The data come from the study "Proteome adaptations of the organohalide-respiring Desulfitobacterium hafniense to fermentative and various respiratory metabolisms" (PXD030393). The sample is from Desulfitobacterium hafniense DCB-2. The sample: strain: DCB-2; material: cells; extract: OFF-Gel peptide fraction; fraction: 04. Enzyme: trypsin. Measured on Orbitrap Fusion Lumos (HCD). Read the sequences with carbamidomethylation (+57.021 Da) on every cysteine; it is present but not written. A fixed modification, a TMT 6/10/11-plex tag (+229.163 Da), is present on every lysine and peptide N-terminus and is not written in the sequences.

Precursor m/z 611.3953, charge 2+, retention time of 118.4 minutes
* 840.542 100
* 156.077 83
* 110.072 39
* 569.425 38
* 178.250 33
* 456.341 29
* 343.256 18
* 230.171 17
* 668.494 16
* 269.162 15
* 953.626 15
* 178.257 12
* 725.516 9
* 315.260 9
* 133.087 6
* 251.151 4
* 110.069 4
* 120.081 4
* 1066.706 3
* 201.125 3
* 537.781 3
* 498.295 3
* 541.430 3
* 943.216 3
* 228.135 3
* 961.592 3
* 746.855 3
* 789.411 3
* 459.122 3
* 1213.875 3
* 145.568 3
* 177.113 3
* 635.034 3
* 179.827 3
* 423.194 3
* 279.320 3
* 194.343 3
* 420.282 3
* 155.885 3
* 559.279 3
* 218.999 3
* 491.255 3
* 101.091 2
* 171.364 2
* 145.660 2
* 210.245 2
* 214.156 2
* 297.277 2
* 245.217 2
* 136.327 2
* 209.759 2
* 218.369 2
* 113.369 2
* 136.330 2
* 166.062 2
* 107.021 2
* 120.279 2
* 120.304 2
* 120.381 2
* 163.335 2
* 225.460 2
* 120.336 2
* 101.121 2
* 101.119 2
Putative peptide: ILLVGDILH, 0.99
Modified residues: only the fixed ones
Elemental formula: C55[13C]4H101N12[15N]O14
Calculated mass: 1220.7695 Da
Mass error: +5.3 ppm
Intensity explained: 70%
Bonds covered: 8 of 8
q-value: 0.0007
Protein's organism: Desulfitobacterium hafniense
Measured neutral mass: 1220.776 Da
Cleavage: one end was not made by the enzyme
Order not fixed by the main ion series: none
Annotated peaks: 156.077 y1 | 269.162 y2 | 343.256 b1 | 456.341 b2 | 569.425 b3 | 668.494 b4 | 725.516 b5 | 840.542 b6 | 953.626 b7 | 1066.706 b8 | 251.151 y2-H2O | 315.260 a1 | 541.430 a3 | 110.072 imm. H | 230.171 whole tag